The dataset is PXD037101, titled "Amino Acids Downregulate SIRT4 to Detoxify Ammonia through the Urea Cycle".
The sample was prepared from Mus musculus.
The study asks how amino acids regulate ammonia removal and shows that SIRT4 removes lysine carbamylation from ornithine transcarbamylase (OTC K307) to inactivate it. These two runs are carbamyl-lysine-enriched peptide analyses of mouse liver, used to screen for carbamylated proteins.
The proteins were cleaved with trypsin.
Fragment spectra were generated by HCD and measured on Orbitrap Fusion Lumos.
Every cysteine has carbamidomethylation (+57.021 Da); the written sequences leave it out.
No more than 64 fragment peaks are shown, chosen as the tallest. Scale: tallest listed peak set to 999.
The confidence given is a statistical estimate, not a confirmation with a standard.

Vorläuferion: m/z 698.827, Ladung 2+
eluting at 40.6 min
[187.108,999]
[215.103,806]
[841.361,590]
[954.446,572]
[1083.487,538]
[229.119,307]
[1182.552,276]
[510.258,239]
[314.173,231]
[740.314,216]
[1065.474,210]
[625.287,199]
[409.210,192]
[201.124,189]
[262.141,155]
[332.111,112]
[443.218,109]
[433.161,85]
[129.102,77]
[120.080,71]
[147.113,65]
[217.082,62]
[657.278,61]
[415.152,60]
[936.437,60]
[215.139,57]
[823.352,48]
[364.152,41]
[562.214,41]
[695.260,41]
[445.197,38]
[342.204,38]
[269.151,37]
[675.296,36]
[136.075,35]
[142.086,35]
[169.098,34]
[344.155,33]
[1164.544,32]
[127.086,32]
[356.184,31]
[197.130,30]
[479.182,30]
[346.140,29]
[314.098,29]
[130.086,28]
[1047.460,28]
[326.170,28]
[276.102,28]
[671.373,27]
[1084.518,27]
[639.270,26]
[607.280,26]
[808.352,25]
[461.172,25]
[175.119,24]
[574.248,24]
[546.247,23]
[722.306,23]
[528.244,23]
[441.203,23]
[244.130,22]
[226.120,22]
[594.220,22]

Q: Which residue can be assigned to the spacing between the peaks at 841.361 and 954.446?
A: It works out to 113.085, which fits leucine or isoleucine (L/I) (residue mass 113.084).

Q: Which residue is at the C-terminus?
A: K, lysine.

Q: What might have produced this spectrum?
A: DVVELTDDTFDK
Confidence in the match: very high

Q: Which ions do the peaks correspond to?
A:
- imm. F, 120.080
- y1-H2O, 129.102
- y1-NH3, 130.086
- y1, 147.113
- a2, 187.108
- internal LT-H2O, 197.130
- internal VE-CO, 201.124
- b2, 215.103
- internal LT, 215.139
- internal TD, 217.082
- internal VE, 229.119
- y2-H2O, 244.130
- y2, 262.141
- internal TDD-H2O, 314.098
- b3, 314.173
- internal TDD, 332.111
- internal VEL, 342.204
- internal DTF-H2O, 346.140
- internal DTF, 364.152
- y3, 409.210
- internal TDDT, 433.161
- b4, 443.218
- internal LTDD, 445.197
- internal DDTF, 479.182
- y4, 510.258
- y5-H2O, 607.280
- y5, 625.287
- y6-H2O, 722.306
- y6, 740.314
- y7-H2O, 823.352
- y7, 841.361
- y8-H2O, 936.437
- y8, 954.446
- y9-H2O, 1065.474
- y9, 1083.487
- y10-H2O, 1164.544
- y10, 1182.552

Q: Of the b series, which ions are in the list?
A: b2, b3 and b4.

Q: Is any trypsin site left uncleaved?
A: Count: 0.